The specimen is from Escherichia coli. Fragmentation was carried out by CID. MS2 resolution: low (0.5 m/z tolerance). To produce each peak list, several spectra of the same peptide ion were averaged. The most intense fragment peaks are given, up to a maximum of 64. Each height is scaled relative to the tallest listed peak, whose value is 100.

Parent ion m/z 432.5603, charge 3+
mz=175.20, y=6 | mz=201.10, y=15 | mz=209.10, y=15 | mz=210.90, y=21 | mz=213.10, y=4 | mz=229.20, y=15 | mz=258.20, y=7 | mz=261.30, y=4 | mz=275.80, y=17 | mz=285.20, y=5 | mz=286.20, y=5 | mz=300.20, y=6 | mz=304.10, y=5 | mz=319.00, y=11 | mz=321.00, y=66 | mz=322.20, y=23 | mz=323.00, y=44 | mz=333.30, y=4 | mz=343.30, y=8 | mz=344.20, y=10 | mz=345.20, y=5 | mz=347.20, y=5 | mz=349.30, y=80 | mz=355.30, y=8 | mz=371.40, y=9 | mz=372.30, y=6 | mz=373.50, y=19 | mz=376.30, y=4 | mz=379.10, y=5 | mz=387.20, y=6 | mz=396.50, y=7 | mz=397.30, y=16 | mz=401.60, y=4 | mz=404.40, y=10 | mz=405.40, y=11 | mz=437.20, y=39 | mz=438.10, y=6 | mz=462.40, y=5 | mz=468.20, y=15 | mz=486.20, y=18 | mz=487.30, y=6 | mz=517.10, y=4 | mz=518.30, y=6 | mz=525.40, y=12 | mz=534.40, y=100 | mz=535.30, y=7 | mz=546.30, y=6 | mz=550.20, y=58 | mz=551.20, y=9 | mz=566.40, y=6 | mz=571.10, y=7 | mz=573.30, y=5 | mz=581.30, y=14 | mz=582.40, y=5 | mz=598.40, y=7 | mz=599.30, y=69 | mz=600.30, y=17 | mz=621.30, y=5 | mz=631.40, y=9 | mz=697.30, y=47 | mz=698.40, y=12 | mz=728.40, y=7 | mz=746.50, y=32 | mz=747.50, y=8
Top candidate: DLGSLIFIDM[+15.9949]R
Assignment confidence: 0.99
Formula: C57H94N14O18S | Matched intensity: 59% | Bonds covered: 7 of 10 | Stretches of unproven order: D1-L2, G3-S4, D9-M10
Peak labels:
mz=175.20, y=6, assignment=y1 | mz=201.10, y=15, assignment=a2 | mz=209.10, y=15, assignment=? | mz=210.90, y=21, assignment=? | mz=213.10, y=4, assignment=? | mz=229.20, y=15, assignment=b2 | mz=258.20, y=7, assignment=a3 | mz=261.30, y=4, assignment=? | mz=275.80, y=17, assignment=y4++ | mz=285.20, y=5, assignment=? | mz=286.20, y=5, assignment=? | mz=300.20, y=6, assignment=b6++ | mz=304.10, y=5, assignment=? | mz=319.00, y=11, assignment=? | mz=321.00, y=66, assignment=? | mz=322.20, y=23, assignment=? | mz=323.00, y=44, assignment=? | mz=333.30, y=4, assignment=? | mz=343.30, y=8, assignment=? | mz=344.20, y=10, assignment=? | mz=345.20, y=5, assignment=? | mz=347.20, y=5, assignment=? | mz=349.30, y=80, assignment=y5++ | mz=355.30, y=8, assignment=? | mz=371.40, y=9, assignment=? | mz=372.30, y=6, assignment=? | mz=373.50, y=19, assignment=? | mz=376.30, y=4, assignment=? | mz=379.10, y=5, assignment=? | mz=387.20, y=6, assignment=? | mz=396.50, y=7, assignment=? | mz=397.30, y=16, assignment=? | mz=401.60, y=4, assignment=? | mz=404.40, y=10, assignment=? | mz=405.40, y=11, assignment=? | mz=437.20, y=39, assignment=y3 | mz=438.10, y=6, assignment=y3 isotope | mz=462.40, y=5, assignment=y7++ | mz=468.20, y=15, assignment=? | mz=486.20, y=18, assignment=b5 | mz=487.30, y=6, assignment=b5 isotope | mz=517.10, y=4, assignment=? | mz=518.30, y=6, assignment=? | mz=525.40, y=12, assignment=y9-H2O++ | mz=534.40, y=100, assignment=y9++ | mz=535.30, y=7, assignment=? | mz=546.30, y=6, assignment=? | mz=550.20, y=58, assignment=y4 | mz=551.20, y=9, assignment=y4 isotope | mz=566.40, y=6, assignment=? | mz=571.10, y=7, assignment=? | mz=573.30, y=5, assignment=? | mz=581.30, y=14, assignment=b6-H2O | mz=582.40, y=5, assignment=b6-H2O isotope | mz=598.40, y=7, assignment=? | mz=599.30, y=69, assignment=b6 | mz=600.30, y=17, assignment=b6 isotope | mz=621.30, y=5, assignment=? | mz=631.40, y=9, assignment=? | mz=697.30, y=47, assignment=y5 | mz=698.40, y=12, assignment=y5 isotope | mz=728.40, y=7, assignment=? | mz=746.50, y=32, assignment=b7 | mz=747.50, y=8, assignment=b7 isotope